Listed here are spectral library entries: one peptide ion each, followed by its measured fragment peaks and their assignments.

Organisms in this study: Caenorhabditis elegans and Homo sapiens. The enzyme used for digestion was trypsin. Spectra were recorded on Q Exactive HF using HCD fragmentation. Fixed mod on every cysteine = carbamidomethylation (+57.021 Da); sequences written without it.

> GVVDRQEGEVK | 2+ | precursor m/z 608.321
peak_mz=84.045, I=7.3, ann=E-H2O immonium
peak_mz=84.082, I=35.9, ann=K-NH3 immonium
peak_mz=86.097, I=19.6
peak_mz=89.072, I=6.3
peak_mz=100.076, I=3.7
peak_mz=100.088, I=3.8
peak_mz=101.072, I=10.0, ann=Q immonium
peak_mz=101.108, I=3.1, ann=K immonium
peak_mz=102.055, I=11.2, ann=E immonium
peak_mz=105.066, I=5.0
peak_mz=110.072, I=29.4
peak_mz=112.088, I=5.6, ann=R-NH3 immonium
peak_mz=115.050, I=2.8
peak_mz=115.087, I=3.4
peak_mz=116.082, I=4.9
peak_mz=128.071, I=6.1
peak_mz=128.082, I=3.4
peak_mz=129.103, I=100.0, ann=a2
peak_mz=130.051, I=2.7
peak_mz=130.087, I=51.0, ann=y1-NH3
peak_mz=131.082, I=19.7
peak_mz=131.092, I=3.2, ann=y1-NH3 M+1
peak_mz=136.076, I=7.2
peak_mz=141.102, I=2.9
peak_mz=147.077, I=5.1
peak_mz=147.113, I=95.9, ann=y1
peak_mz=152.071, I=4.9
peak_mz=156.077, I=4.1
peak_mz=157.097, I=18.7, ann=b2
peak_mz=158.093, I=3.7
peak_mz=159.077, I=18.2, ann=internal EG-CO
peak_mz=159.101, I=4.4
peak_mz=161.093, I=2.7
peak_mz=169.097, I=3.0
peak_mz=173.093, I=6.6
peak_mz=175.120, I=12.8
peak_mz=183.077, I=6.6
peak_mz=187.072, I=6.3, ann=internal EG
peak_mz=187.109, I=2.8
peak_mz=200.104, I=6.3
peak_mz=201.087, I=3.2
peak_mz=204.136, I=4.3
peak_mz=210.046, I=2.8
peak_mz=210.066, I=3.0
peak_mz=215.139, I=3.6
peak_mz=218.151, I=4.7
peak_mz=223.109, I=4.2
peak_mz=226.119, I=2.9
peak_mz=227.067, I=2.7
peak_mz=228.099, I=2.9
peak_mz=228.171, I=6.5, ann=a3
peak_mz=235.146, I=2.7
peak_mz=239.140, I=3.5
peak_mz=240.098, I=2.7, ann=internal QE-H2O
peak_mz=246.181, I=45.6, ann=y2
peak_mz=249.098, I=3.2
peak_mz=256.166, I=11.1, ann=b3
peak_mz=258.109, I=2.7, ann=internal QE
peak_mz=260.199, I=7.1
peak_mz=262.142, I=3.1
peak_mz=282.121, I=5.0
peak_mz=289.162, I=4.5
peak_mz=292.104, I=11.2
peak_mz=310.114, I=21.3
peak_mz=315.132, I=4.4, ann=internal QEG
peak_mz=317.099, I=3.8
peak_mz=395.209, I=4.7
peak_mz=401.239, I=3.0
peak_mz=423.231, I=9.9, ann=y7++
peak_mz=432.248, I=6.9, ann=y4
peak_mz=447.233, I=5.4
peak_mz=526.260, I=3.7, ann=b10-H2O++
peak_mz=527.297, I=5.0, ann=b5
peak_mz=530.276, I=10.1, ann=y9++
peak_mz=533.240, I=3.1
peak_mz=544.306, I=3.2
peak_mz=546.303, I=3.6
peak_mz=556.266, I=5.0
peak_mz=572.278, I=4.4
peak_mz=574.285, I=4.1
peak_mz=590.288, I=7.0
peak_mz=599.320, I=5.3, ann=prec-H2O++
peak_mz=600.282, I=5.4
peak_mz=647.354, I=4.2
peak_mz=655.351, I=3.0, ann=b6
peak_mz=715.307, I=4.3
peak_mz=756.394, I=3.3
peak_mz=762.385, I=7.3
peak_mz=784.398, I=10.6, ann=b7
peak_mz=786.383, I=4.6
peak_mz=814.380, I=7.0
peak_mz=841.417, I=10.3, ann=b8
peak_mz=927.322, I=3.0
peak_mz=942.468, I=21.3, ann=y8-H2O
peak_mz=960.491, I=6.9
peak_mz=970.461, I=83.9, ann=b9
peak_mz=1041.539, I=13.3, ann=y9-H2O
peak_mz=1042.530, I=5.9, ann=y9-NH3
peak_mz=1059.557, I=8.2, ann=y9
peak_mz=1069.528, I=16.9, ann=b10
Estimated confidence: firm, 99%

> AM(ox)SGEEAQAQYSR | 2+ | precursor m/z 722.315
peak_mz=101.072, I=2.8, ann=Q immonium
peak_mz=102.056, I=4.4, ann=E immonium
peak_mz=110.072, I=3.8
peak_mz=112.087, I=1.7, ann=R-NH3 immonium
peak_mz=127.087, I=10.1
peak_mz=129.066, I=2.2
peak_mz=129.103, I=7.0
peak_mz=130.086, I=4.5
peak_mz=136.076, I=3.9, ann=Y immonium
peak_mz=136.167, I=2.8
peak_mz=136.178, I=2.7
peak_mz=138.055, I=100.0
peak_mz=138.064, I=2.3
peak_mz=143.081, I=2.2
peak_mz=143.118, I=5.7
peak_mz=145.061, I=2.4, ann=internal SG
peak_mz=147.113, I=4.9
peak_mz=155.082, I=13.7, ann=b2-CH4SO
peak_mz=155.095, I=2.0
peak_mz=156.077, I=2.9
peak_mz=158.093, I=1.8, ann=y1-NH3
peak_mz=171.113, I=4.3
peak_mz=173.091, I=3.2, ann=internal EA-CO
peak_mz=175.119, I=15.8, ann=y1
peak_mz=187.071, I=2.2, ann=internal GE
peak_mz=187.107, I=1.8
peak_mz=200.104, I=2.1, ann=internal AQ
peak_mz=201.087, I=1.9, ann=internal EA
peak_mz=202.053, I=36.3
peak_mz=207.079, I=1.8, ann=internal M(ox)S-CO
peak_mz=210.043, I=2.8
peak_mz=210.065, I=2.7
peak_mz=210.087, I=2.1
peak_mz=214.119, I=3.0
peak_mz=218.149, I=1.7
peak_mz=219.080, I=42.7, ann=b2
peak_mz=224.103, I=1.8
peak_mz=235.075, I=6.0, ann=internal M(ox)S
peak_mz=238.082, I=2.0
peak_mz=240.098, I=1.9
peak_mz=241.082, I=2.3, ann=internal EE-H2O
peak_mz=242.113, I=5.9, ann=b3-CH4SO
peak_mz=245.125, I=2.4, ann=y2-NH3
peak_mz=256.093, I=4.8, ann=internal SGE-H2O
peak_mz=258.111, I=2.5
peak_mz=259.092, I=3.8, ann=internal EE
peak_mz=262.151, I=14.9, ann=y2
peak_mz=264.097, I=2.3
peak_mz=271.140, I=2.2, ann=internal AQA
peak_mz=274.103, I=6.3, ann=internal SGE
peak_mz=282.109, I=2.9
peak_mz=288.101, I=3.4, ann=b3-H2O
peak_mz=292.095, I=2.4, ann=internal M(ox)SG
peak_mz=302.082, I=3.1
peak_mz=306.112, I=6.9, ann=b3
peak_mz=311.135, I=2.9
peak_mz=316.115, I=2.5, ann=internal GEE
peak_mz=328.157, I=1.7
peak_mz=345.127, I=4.2
peak_mz=348.117, I=1.7
peak_mz=363.131, I=2.0, ann=b4
peak_mz=382.170, I=1.9
peak_mz=383.155, I=1.9
peak_mz=385.134, I=2.7
peak_mz=403.143, I=3.4, ann=internal SGEE
peak_mz=408.189, I=2.3, ann=y3-NH3
peak_mz=410.168, I=2.5
peak_mz=425.214, I=19.9, ann=y3
peak_mz=428.178, I=4.7, ann=b5-CH4SO
peak_mz=456.167, I=2.7
peak_mz=474.174, I=3.1
peak_mz=492.174, I=2.8, ann=b5
peak_mz=536.249, I=2.1, ann=y4-NH3
peak_mz=539.210, I=2.0
peak_mz=553.276, I=13.7, ann=y4
peak_mz=557.224, I=2.2, ann=b6-CH4SO
peak_mz=576.211, I=1.8
peak_mz=603.204, I=2.6, ann=b6-H2O
peak_mz=604.272, I=2.4, ann=y11-H2O++
peak_mz=621.222, I=2.0, ann=b6
peak_mz=624.311, I=28.6, ann=y5
peak_mz=628.252, I=2.3
peak_mz=658.352, I=4.6
peak_mz=681.310, I=4.2
peak_mz=686.316, I=2.0
peak_mz=690.317, I=11.1, ann=prec-CH4SO++
peak_mz=700.326, I=2.3
peak_mz=700.667, I=1.7
peak_mz=704.332, I=4.0
peak_mz=734.360, I=2.2, ann=y6-H2O
peak_mz=735.342, I=3.4, ann=y6-NH3
peak_mz=752.369, I=21.8, ann=y6
peak_mz=806.382, I=3.9, ann=y7-NH3
peak_mz=823.407, I=35.7, ann=y7
peak_mz=935.419, I=2.7, ann=y8-NH3
peak_mz=952.451, I=29.1, ann=y8
peak_mz=1081.494, I=13.1, ann=y9
peak_mz=1138.509, I=23.3, ann=y10
peak_mz=1207.534, I=8.5, ann=y11-H2O
peak_mz=1225.544, I=82.2, ann=y11
Estimated confidence: firm, 99%

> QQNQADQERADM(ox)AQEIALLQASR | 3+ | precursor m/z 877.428
peak_mz=185.165, I=51.9
peak_mz=186.088, I=57.6
peak_mz=195.076, I=11.6
peak_mz=201.123, I=27.8
peak_mz=211.119, I=9.7
peak_mz=212.103, I=12.0
peak_mz=213.086, I=12.3
peak_mz=213.160, I=31.1
peak_mz=229.119, I=13.1
peak_mz=239.114, I=27.3, ann=b2-H2O
peak_mz=240.098, I=41.7, ann=b2-NH3
peak_mz=243.108, I=17.6
peak_mz=244.093, I=9.2
peak_mz=257.126, I=25.8, ann=b2
peak_mz=259.075, I=15.2
peak_mz=277.084, I=12.4
peak_mz=294.181, I=17.7
peak_mz=297.118, I=10.3
peak_mz=298.102, I=10.7
peak_mz=315.130, I=74.6, ann=internal QAD
peak_mz=329.193, I=50.9
peak_mz=333.188, I=15.9, ann=y3
peak_mz=337.114, I=14.0
peak_mz=342.203, I=9.5
peak_mz=353.155, I=15.2, ann=b3-H2O
peak_mz=354.140, I=39.2, ann=b3-NH3
peak_mz=371.165, I=25.3, ann=b3
peak_mz=414.201, I=22.6
peak_mz=461.247, I=29.2, ann=y4
peak_mz=465.174, I=15.5
peak_mz=482.201, I=38.4, ann=b4-NH3
peak_mz=492.255, I=26.2
peak_mz=512.254, I=19.2
peak_mz=553.240, I=18.5, ann=b5-NH3
peak_mz=574.331, I=35.6, ann=y5
peak_mz=583.287, I=17.7
peak_mz=621.299, I=14.3
peak_mz=633.777, I=22.7, ann=b11-H2O++
peak_mz=667.276, I=18.2, ann=b6-H2O
peak_mz=687.416, I=44.5, ann=y6
peak_mz=698.313, I=15.4
peak_mz=699.304, I=13.5
peak_mz=730.419, I=10.6
peak_mz=758.454, I=100.0, ann=y7
peak_mz=821.410, I=10.9
peak_mz=827.361, I=14.8
peak_mz=828.364, I=18.0
peak_mz=844.409, I=18.4
peak_mz=844.937, I=10.8, ann=y15++
peak_mz=850.092, I=70.5
peak_mz=865.757, I=27.2
peak_mz=871.396, I=84.4
peak_mz=871.553, I=16.1, ann=y8
peak_mz=872.077, I=58.0
peak_mz=872.536, I=16.1
peak_mz=900.527, I=10.4
peak_mz=909.455, I=12.0, ann=y16++
peak_mz=914.393, I=11.1
peak_mz=932.976, I=11.5
peak_mz=941.502, I=24.3
peak_mz=941.991, I=16.1
peak_mz=973.495, I=30.6, ann=y17++
peak_mz=987.555, I=20.4
peak_mz=988.564, I=33.1
peak_mz=990.436, I=12.3
peak_mz=991.424, I=28.2
peak_mz=999.000, I=22.8, ann=y18-CH4SO++
peak_mz=999.528, I=22.6
peak_mz=1000.583, I=55.5, ann=y9
peak_mz=1007.480, I=40.1
peak_mz=1008.465, I=11.7
peak_mz=1031.006, I=25.9, ann=y18++
peak_mz=1034.533, I=36.6, ann=y19-CH4SO++
peak_mz=1066.525, I=42.0, ann=y19++
peak_mz=1098.529, I=14.4
peak_mz=1122.513, I=39.8
peak_mz=1123.499, I=13.9
peak_mz=1128.644, I=18.4, ann=y10
peak_mz=1130.548, I=10.8, ann=y20++
peak_mz=1131.033, I=9.7
peak_mz=1151.457, I=13.3
peak_mz=1152.497, I=9.2, ann=b10-NH3
peak_mz=1155.583, I=61.9, ann=y21-CH4SO++
peak_mz=1187.583, I=48.0, ann=y21++
peak_mz=1188.557, I=21.1
peak_mz=1193.544, I=42.0
peak_mz=1199.664, I=16.7, ann=y11
peak_mz=1208.643, I=22.0
peak_mz=1225.080, I=9.4
peak_mz=1264.484, I=13.1
peak_mz=1265.501, I=23.1
peak_mz=1267.525, I=13.8, ann=b11-NH3
peak_mz=1282.701, I=12.1
peak_mz=1323.660, I=13.1
peak_mz=1340.612, I=71.8
peak_mz=1348.537, I=9.4
peak_mz=1424.706, I=14.8
peak_mz=1439.683, I=23.0
peak_mz=1477.557, I=12.9
peak_mz=1553.763, I=12.3
Estimated confidence: firm, 99%

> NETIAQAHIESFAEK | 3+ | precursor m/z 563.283
peak_mz=120.081, I=27.1, ann=F immonium
peak_mz=129.066, I=13.6
peak_mz=129.103, I=38.8, ann=y1-H2O
peak_mz=130.087, I=61.2, ann=y1-NH3
peak_mz=133.061, I=26.2
peak_mz=136.076, I=22.6
peak_mz=143.118, I=6.8
peak_mz=144.101, I=7.2
peak_mz=147.113, I=47.0, ann=y1
peak_mz=157.061, I=11.1
peak_mz=157.097, I=18.5
peak_mz=157.134, I=16.0
peak_mz=159.077, I=7.0
peak_mz=169.134, I=12.6
peak_mz=171.077, I=11.0
peak_mz=171.113, I=6.8
peak_mz=173.129, I=5.2
peak_mz=175.108, I=28.6
peak_mz=175.120, I=27.0
peak_mz=181.061, I=10.7
peak_mz=183.077, I=5.1
peak_mz=185.056, I=9.6
peak_mz=185.092, I=38.9
peak_mz=185.129, I=10.9
peak_mz=187.108, I=6.2
peak_mz=187.144, I=65.1
peak_mz=197.129, I=12.9
peak_mz=198.087, I=10.3
peak_mz=199.072, I=22.8
peak_mz=200.104, I=14.4
peak_mz=200.140, I=4.6
peak_mz=201.124, I=7.1
peak_mz=203.103, I=25.1
peak_mz=209.106, I=7.0
peak_mz=213.088, I=5.0
peak_mz=215.140, I=28.0
peak_mz=216.098, I=41.0, ann=a2
peak_mz=218.150, I=21.9
peak_mz=219.150, I=6.1
peak_mz=226.082, I=23.1, ann=b2-H2O
peak_mz=227.066, I=7.3, ann=b2-NH3
peak_mz=235.113, I=4.7
peak_mz=240.135, I=11.1
peak_mz=242.113, I=7.3
peak_mz=244.093, I=52.0, ann=b2
peak_mz=258.145, I=16.8, ann=y2-H2O
peak_mz=268.130, I=23.2
peak_mz=268.166, I=6.8, ann=internal TIA-H2O
peak_mz=269.127, I=5.5
peak_mz=276.155, I=13.3, ann=y2
peak_mz=286.140, I=47.1
peak_mz=286.176, I=7.1, ann=internal TIA
peak_mz=287.139, I=8.5
peak_mz=304.154, I=9.4
peak_mz=306.146, I=6.0, ann=internal SFA
peak_mz=308.162, I=4.7
peak_mz=311.088, I=10.7
peak_mz=326.172, I=7.8
peak_mz=327.130, I=8.6, ann=b3-H2O
peak_mz=337.154, I=6.4
peak_mz=345.141, I=5.6, ann=b3
peak_mz=345.223, I=7.4
peak_mz=347.194, I=9.9, ann=y3
peak_mz=354.167, I=10.1
peak_mz=380.203, I=4.5
peak_mz=399.225, I=7.6
peak_mz=403.231, I=9.3
peak_mz=408.198, I=8.5, ann=internal AQAH
peak_mz=452.748, I=5.8
peak_mz=466.236, I=8.5
peak_mz=480.743, I=15.7, ann=y8++
peak_mz=494.264, I=13.8, ann=y4
peak_mz=503.264, I=9.1
peak_mz=514.764, I=9.2
peak_mz=516.263, I=10.5, ann=y9++
peak_mz=521.286, I=9.1
peak_mz=566.295, I=25.5
peak_mz=571.781, I=10.8, ann=y10-NH3++
peak_mz=573.336, I=4.8
peak_mz=580.292, I=6.5, ann=y10++
peak_mz=581.294, I=9.4, ann=y5
peak_mz=598.287, I=6.8
peak_mz=615.810, I=37.2, ann=y11++
peak_mz=622.315, I=5.4
peak_mz=637.332, I=60.8
peak_mz=672.350, I=12.4, ann=y12++
peak_mz=688.361, I=6.2
peak_mz=708.369, I=100.0
peak_mz=710.339, I=18.2, ann=y6
peak_mz=759.405, I=9.3
peak_mz=765.376, I=4.7
peak_mz=794.395, I=4.7
peak_mz=821.454, I=36.1
peak_mz=823.421, I=17.1, ann=y7
peak_mz=922.502, I=55.3
peak_mz=960.480, I=16.0, ann=y8
peak_mz=1005.521, I=8.6
peak_mz=1028.525, I=7.2
peak_mz=1031.515, I=13.0, ann=y9
peak_mz=1230.630, I=7.3
Estimated confidence: firm, 99%

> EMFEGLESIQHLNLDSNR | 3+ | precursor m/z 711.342
peak_mz=147.113, I=16.1
peak_mz=167.081, I=22.4
peak_mz=171.113, I=8.1
peak_mz=173.056, I=19.5
peak_mz=173.128, I=10.2
peak_mz=175.119, I=12.8, ann=y1
peak_mz=183.113, I=5.5
peak_mz=183.150, I=10.1
peak_mz=185.092, I=34.8
peak_mz=187.107, I=5.3
peak_mz=199.072, I=7.3
peak_mz=199.181, I=100.0
peak_mz=201.123, I=12.0
peak_mz=211.144, I=9.7
peak_mz=212.103, I=5.4
peak_mz=216.098, I=6.5
peak_mz=227.175, I=21.1
peak_mz=229.117, I=5.9
peak_mz=233.096, I=39.7, ann=a2
peak_mz=233.165, I=7.8
peak_mz=235.109, I=6.1
peak_mz=240.135, I=8.6
peak_mz=243.080, I=7.3, ann=b2-H2O
peak_mz=243.135, I=5.1
peak_mz=244.093, I=41.0
peak_mz=249.098, I=7.3
peak_mz=249.124, I=11.1
peak_mz=258.145, I=22.5
peak_mz=261.091, I=21.0, ann=b2
peak_mz=261.159, I=8.4
peak_mz=276.157, I=17.3
peak_mz=277.118, I=22.8
peak_mz=286.139, I=9.5
peak_mz=300.156, I=6.0, ann=internal EGL
peak_mz=312.156, I=6.2
peak_mz=313.117, I=5.7
peak_mz=329.184, I=6.3, ann=internal SIQ
peak_mz=334.139, I=20.1, ann=internal FEG
peak_mz=340.188, I=9.7
peak_mz=342.203, I=5.2
peak_mz=357.174, I=7.6
peak_mz=363.164, I=5.5
peak_mz=369.178, I=5.2
peak_mz=376.194, I=31.6, ann=y3
peak_mz=390.147, I=8.7, ann=b3-H2O
peak_mz=391.157, I=6.2
peak_mz=402.200, I=4.6
peak_mz=412.184, I=9.9
peak_mz=430.195, I=5.0, ann=internal NLDS
peak_mz=431.195, I=5.3
peak_mz=484.749, I=9.7, ann=y8++
peak_mz=486.294, I=42.3
peak_mz=491.222, I=10.8, ann=y4
peak_mz=509.270, I=4.9
peak_mz=539.775, I=9.1, ann=y9-H2O++
peak_mz=540.267, I=10.8, ann=y9-NH3++
peak_mz=587.340, I=7.2
peak_mz=604.306, I=9.0, ann=y5
peak_mz=628.275, I=4.7
peak_mz=648.836, I=12.4, ann=y11++
peak_mz=701.394, I=8.2
peak_mz=702.381, I=5.0
peak_mz=704.353, I=8.0, ann=y12-H2O++
peak_mz=713.357, I=9.9, ann=y12++
peak_mz=715.315, I=4.8
peak_mz=718.347, I=28.4, ann=y6
peak_mz=757.874, I=7.4
peak_mz=758.379, I=9.2
peak_mz=798.414, I=18.7, ann=y14++
peak_mz=800.454, I=14.1
peak_mz=802.443, I=6.4
peak_mz=831.430, I=30.6, ann=y7
peak_mz=831.916, I=10.3
peak_mz=843.355, I=5.7
peak_mz=854.419, I=5.5, ann=y15-NH3++
peak_mz=862.934, I=7.6, ann=y15++
peak_mz=867.429, I=5.0
peak_mz=890.458, I=5.5
peak_mz=891.456, I=22.3
peak_mz=892.460, I=37.2
peak_mz=895.439, I=5.3
peak_mz=936.466, I=5.3, ann=y16++
peak_mz=944.440, I=4.6
peak_mz=947.520, I=12.5
peak_mz=953.456, I=12.0
peak_mz=958.383, I=5.3
peak_mz=968.493, I=33.3, ann=y8
peak_mz=1014.526, I=5.1
peak_mz=1079.521, I=7.2, ann=y9-NH3
peak_mz=1084.579, I=8.5
peak_mz=1096.551, I=24.0, ann=y9
peak_mz=1204.531, I=5.4
peak_mz=1209.617, I=5.6
peak_mz=1213.612, I=5.1
peak_mz=1220.605, I=5.0
peak_mz=1221.599, I=8.6
peak_mz=1296.664, I=6.4, ann=y11
peak_mz=1328.651, I=8.7
peak_mz=1329.637, I=10.4
peak_mz=1515.743, I=7.6
Estimated confidence: firm, 99%

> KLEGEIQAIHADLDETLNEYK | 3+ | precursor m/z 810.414
peak_mz=175.120, I=9.8
peak_mz=183.150, I=14.1
peak_mz=187.072, I=17.3, ann=internal EG
peak_mz=195.113, I=8.6
peak_mz=197.165, I=34.2
peak_mz=201.124, I=11.2, ann=internal DL-CO
peak_mz=209.104, I=19.1, ann=internal HA
peak_mz=213.124, I=12.9
peak_mz=215.140, I=16.7, ann=internal TL
peak_mz=216.098, I=10.1, ann=internal NE-CO
peak_mz=224.176, I=17.4, ann=b2-H2O
peak_mz=225.159, I=12.4, ann=b2-NH3
peak_mz=226.082, I=10.6, ann=internal NE-H2O
peak_mz=228.134, I=14.9, ann=internal LN
peak_mz=229.117, I=9.5, ann=internal DL
peak_mz=242.152, I=14.0, ann=internal IQ
peak_mz=242.186, I=26.3, ann=b2
peak_mz=243.132, I=12.5, ann=internal LE
peak_mz=244.093, I=20.3, ann=internal NE
peak_mz=251.150, I=8.7, ann=internal IH
peak_mz=292.166, I=10.2, ann=y2-H2O
peak_mz=298.103, I=8.9, ann=internal EGE-H2O
peak_mz=300.155, I=16.9, ann=internal LEG
peak_mz=310.176, I=100.0, ann=y2
peak_mz=313.188, I=15.4, ann=internal IQA
peak_mz=316.114, I=26.7, ann=internal EGE
peak_mz=324.131, I=16.2, ann=internal HAD
peak_mz=353.219, I=18.1, ann=b3-H2O
peak_mz=371.234, I=16.1, ann=b3
peak_mz=383.193, I=8.5
peak_mz=401.204, I=11.0
peak_mz=421.208, I=29.3, ann=y3-H2O
peak_mz=429.198, I=18.4, ann=internal LEGE
peak_mz=437.214, I=11.1, ann=internal IHAD
peak_mz=439.220, I=18.7, ann=y3
peak_mz=499.254, I=14.0
peak_mz=536.237, I=12.5, ann=y4-NH3
peak_mz=546.318, I=10.2
peak_mz=552.237, I=14.9
peak_mz=553.261, I=42.0, ann=y4
peak_mz=557.295, I=17.0, ann=b5
peak_mz=560.313, I=23.6, ann=b10++
peak_mz=610.283, I=10.2
peak_mz=628.293, I=21.4
peak_mz=653.346, I=39.7, ann=b12++
peak_mz=666.349, I=17.1, ann=y5
peak_mz=670.380, I=22.4, ann=b6
peak_mz=724.339, I=42.0, ann=y12++
peak_mz=741.377, I=18.5
peak_mz=749.394, I=11.1, ann=y6-H2O
peak_mz=767.398, I=56.8, ann=y6
peak_mz=781.400, I=8.5, ann=b7-NH3
peak_mz=798.440, I=18.9, ann=b7
peak_mz=816.397, I=8.1, ann=y14++
peak_mz=831.924, I=20.4, ann=b15++
peak_mz=852.445, I=9.3, ann=b8-NH3
peak_mz=860.443, I=10.0
peak_mz=864.423, I=8.3
peak_mz=865.412, I=8.2
peak_mz=869.474, I=44.4, ann=b8
peak_mz=871.913, I=9.0, ann=y15-NH3++
peak_mz=873.440, I=25.4, ann=b16-H2O++
peak_mz=878.431, I=18.0, ann=y7-H2O
peak_mz=879.423, I=8.3, ann=y7-NH3
peak_mz=880.428, I=8.6, ann=y15++
peak_mz=882.446, I=22.5, ann=b16++
peak_mz=895.422, I=11.0
peak_mz=896.434, I=26.8, ann=y7
peak_mz=929.490, I=10.4
peak_mz=936.974, I=10.4, ann=y16++
peak_mz=939.482, I=8.3
peak_mz=954.566, I=10.2, ann=a9
peak_mz=961.481, I=9.9
peak_mz=965.522, I=8.3, ann=b9-NH3
peak_mz=982.560, I=59.7, ann=b9
peak_mz=991.514, I=9.0
peak_mz=996.504, I=11.9
peak_mz=1001.452, I=8.6
peak_mz=1011.464, I=26.8, ann=y8
peak_mz=1030.005, I=19.3, ann=y18++
peak_mz=1034.565, I=12.3
peak_mz=1061.040, I=9.3
peak_mz=1085.526, I=12.1, ann=y19-H2O++
peak_mz=1094.524, I=25.8, ann=y19++
peak_mz=1119.601, I=9.0, ann=b10
peak_mz=1124.550, I=26.5, ann=y9
peak_mz=1138.500, I=14.7
peak_mz=1151.079, I=15.0, ann=y20++
peak_mz=1151.568, I=24.6
peak_mz=1239.574, I=45.4, ann=y10
peak_mz=1292.606, I=13.5, ann=y11-H2O
peak_mz=1293.585, I=10.6, ann=y11-NH3
peak_mz=1310.609, I=61.9, ann=y11
peak_mz=1430.635, I=8.7, ann=y12-NH3
peak_mz=1447.669, I=55.1, ann=y12
peak_mz=1449.655, I=10.5
peak_mz=1560.766, I=9.9, ann=y13
peak_mz=1561.766, I=10.7, ann=y13 M+1
peak_mz=1631.801, I=14.6, ann=y14
peak_mz=1632.771, I=9.0
Estimated confidence: firm, 99%